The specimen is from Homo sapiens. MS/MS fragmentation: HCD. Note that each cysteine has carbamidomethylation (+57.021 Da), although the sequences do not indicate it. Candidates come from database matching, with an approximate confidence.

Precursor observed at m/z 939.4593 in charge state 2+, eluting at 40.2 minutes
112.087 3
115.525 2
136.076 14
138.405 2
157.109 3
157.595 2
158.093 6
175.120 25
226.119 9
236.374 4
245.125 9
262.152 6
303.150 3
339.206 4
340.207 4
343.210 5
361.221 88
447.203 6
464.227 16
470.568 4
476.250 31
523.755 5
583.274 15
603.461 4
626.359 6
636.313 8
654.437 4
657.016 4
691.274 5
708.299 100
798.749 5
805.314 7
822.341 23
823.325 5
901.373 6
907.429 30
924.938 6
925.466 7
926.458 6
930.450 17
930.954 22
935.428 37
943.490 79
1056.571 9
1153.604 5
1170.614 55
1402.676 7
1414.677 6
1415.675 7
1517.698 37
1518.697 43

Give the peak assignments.
ion	m/z
y1	175.120
y2	262.152
y3	361.221
y4	476.250
y8	943.490
y9	1056.571
y10	1170.614
y12	1414.677
b4	464.227
b6	708.299
b7	822.341
b8	935.428
b12	1402.676
b13	1517.698
y1-H2O	157.109
y1-NH3	158.093
y2-NH3	245.125
y3-H2O	343.210
y8-H2O	925.466
y8-NH3	926.458
y10-NH3	1153.604
b4-NH3	447.203
b6-NH3	691.274
b7-NH3	805.314
a8	907.429
precursor-H2O²⁺	930.450
precursor-NH3²⁺	930.954
internal PQ	226.119
internal IPQ	339.206
internal PQLED	583.274
immonium R-NH3	112.087
immonium Y	136.076
y12+i	1415.675
b13+i	1518.697

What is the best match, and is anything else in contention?
SGYREDNIPQLEDVSR (prob. 0.99)

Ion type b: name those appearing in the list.
b4, b6, b7, b8, b12 and b13.

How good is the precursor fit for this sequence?
The error is +6.7 ppm relative to the theoretical m/z of 939.4530.

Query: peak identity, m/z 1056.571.
Assignment for m/z 1056.571: y9, i.e. the last 9 residues (IPQLEDVSR), charge 1+.

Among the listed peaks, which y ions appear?
y1, y2, y3, y4, y8, y9, y10 and y12.